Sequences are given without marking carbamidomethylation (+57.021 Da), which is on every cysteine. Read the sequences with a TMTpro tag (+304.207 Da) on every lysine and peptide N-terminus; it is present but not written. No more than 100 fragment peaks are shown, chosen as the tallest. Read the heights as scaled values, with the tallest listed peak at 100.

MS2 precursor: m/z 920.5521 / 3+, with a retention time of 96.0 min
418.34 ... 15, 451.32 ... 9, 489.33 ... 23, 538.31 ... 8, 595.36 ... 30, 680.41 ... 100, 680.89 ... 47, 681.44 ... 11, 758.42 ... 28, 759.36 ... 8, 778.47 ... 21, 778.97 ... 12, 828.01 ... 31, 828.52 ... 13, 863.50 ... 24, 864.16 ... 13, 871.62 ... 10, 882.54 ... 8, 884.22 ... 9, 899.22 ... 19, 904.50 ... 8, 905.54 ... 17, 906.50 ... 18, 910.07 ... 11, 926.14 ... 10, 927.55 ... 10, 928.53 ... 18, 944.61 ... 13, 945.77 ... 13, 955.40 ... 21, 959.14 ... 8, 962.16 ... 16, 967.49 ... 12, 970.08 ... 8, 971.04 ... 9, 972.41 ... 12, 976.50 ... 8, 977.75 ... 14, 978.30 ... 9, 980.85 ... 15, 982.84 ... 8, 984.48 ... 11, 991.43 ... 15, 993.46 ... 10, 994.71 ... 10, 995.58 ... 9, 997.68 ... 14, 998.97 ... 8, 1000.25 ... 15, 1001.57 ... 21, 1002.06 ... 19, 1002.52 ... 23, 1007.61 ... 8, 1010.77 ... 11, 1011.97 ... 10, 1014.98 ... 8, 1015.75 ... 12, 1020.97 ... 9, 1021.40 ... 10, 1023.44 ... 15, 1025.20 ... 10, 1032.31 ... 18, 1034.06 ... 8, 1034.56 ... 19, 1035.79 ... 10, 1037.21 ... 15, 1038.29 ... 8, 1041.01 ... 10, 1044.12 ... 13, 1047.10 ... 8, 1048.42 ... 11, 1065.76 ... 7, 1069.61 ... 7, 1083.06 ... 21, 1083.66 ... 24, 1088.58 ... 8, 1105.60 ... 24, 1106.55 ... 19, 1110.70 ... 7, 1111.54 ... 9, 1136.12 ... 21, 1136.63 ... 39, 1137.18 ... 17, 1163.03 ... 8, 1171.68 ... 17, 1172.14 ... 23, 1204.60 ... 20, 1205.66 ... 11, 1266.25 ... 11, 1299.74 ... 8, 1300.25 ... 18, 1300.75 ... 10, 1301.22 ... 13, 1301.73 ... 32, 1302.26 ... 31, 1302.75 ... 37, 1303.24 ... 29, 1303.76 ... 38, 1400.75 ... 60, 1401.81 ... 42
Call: LAPNNLKPVVAEFYGSK
Posterior probability: 99%
Formula: C110[13C]21H210N24[15N]6O33 | Neutral mass: 2758.634 Da | Peptide ends: one end was not made by the enzyme
Peak identities: [(451.32, "y1"), (538.31, "y2"), (595.36, "y3"), (758.42, "y4"), (905.54, "y5"), (1034.56, "y6"), (1105.60, "y7"), (1204.60, "y8"), (1303.76, "y9"), (1400.75, "y10"), (1136.63, "y15(2+)"), (1172.14, "y16(2+)"), (418.34, "b1"), (489.33, "b2"), (927.55, "b6"), (680.41, "b7(2+)"), (778.47, "b9(2+)"), (828.01, "b10(2+)"), (863.50, "b11(2+)"), (1001.57, "b13(2+)"), (1083.06, "b14(2+)"), (1111.54, "b15(2+)"), (1088.58, "y7-NH3"), (759.36, "y4 M+1"), (1106.55, "y7 M+1"), (1205.66, "y8 M+1"), (1401.81, "y10 M+1")]

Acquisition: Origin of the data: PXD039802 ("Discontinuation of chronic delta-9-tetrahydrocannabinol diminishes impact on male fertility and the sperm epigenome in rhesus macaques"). Species of origin: Macaca mulatta. Experimental condition: run type: fraction series; material: seminal fluid; mixed conditions: pre-THC, moderate THC, heavy THC and post-discontinuation samples plus pooled reference. Proteolysis was carried out with trypsin. Instrument: Orbitrap Fusion. MS2 resolution: low (0.5 m/z tolerance).